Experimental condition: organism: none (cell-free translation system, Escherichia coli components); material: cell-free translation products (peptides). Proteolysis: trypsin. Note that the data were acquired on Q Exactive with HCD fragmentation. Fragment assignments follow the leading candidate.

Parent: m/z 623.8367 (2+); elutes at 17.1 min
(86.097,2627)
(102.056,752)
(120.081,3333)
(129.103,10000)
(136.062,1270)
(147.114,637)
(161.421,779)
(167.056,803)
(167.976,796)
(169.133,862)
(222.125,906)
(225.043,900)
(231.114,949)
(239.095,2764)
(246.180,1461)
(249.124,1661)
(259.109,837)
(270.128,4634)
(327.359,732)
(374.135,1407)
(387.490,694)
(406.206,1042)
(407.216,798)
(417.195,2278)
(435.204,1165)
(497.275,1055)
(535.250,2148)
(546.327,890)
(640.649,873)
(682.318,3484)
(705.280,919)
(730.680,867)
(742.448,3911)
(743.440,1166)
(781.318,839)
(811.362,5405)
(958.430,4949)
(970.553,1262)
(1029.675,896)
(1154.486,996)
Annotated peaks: y1 = 147.114; y2 = 246.180; y5 = 546.327; y7 = 742.448; y1-H2O = 129.103; b3-H2O = 374.135; immonium L/I = 86.097; immonium E = 102.056; immonium F = 120.081
Peptide call: FDELPVGKDVK, 80% / anything else, 20%
Neutral mass: 1245.659 Da